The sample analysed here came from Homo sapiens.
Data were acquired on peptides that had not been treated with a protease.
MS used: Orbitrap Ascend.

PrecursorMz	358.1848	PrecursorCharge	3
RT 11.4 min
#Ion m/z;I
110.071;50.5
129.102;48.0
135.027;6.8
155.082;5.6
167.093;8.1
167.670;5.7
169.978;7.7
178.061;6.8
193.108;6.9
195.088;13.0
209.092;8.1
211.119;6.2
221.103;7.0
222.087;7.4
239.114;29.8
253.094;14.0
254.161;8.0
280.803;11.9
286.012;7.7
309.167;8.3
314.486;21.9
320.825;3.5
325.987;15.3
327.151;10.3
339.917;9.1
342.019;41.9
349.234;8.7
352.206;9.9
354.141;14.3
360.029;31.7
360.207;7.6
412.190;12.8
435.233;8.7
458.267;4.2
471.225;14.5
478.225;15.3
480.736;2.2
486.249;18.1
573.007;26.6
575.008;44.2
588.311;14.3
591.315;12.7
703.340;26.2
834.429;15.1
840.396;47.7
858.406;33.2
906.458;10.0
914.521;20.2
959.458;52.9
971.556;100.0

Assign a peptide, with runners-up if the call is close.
{"THDKSRTDL": "99%"}

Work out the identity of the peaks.
y5 591.315
y6(2+) 360.207
y7 834.429
y8(2+) 486.249
b2 239.114
b3 354.141
b8(2+) 471.225
b2-H2O 221.103
a2 211.119
H immonium 110.071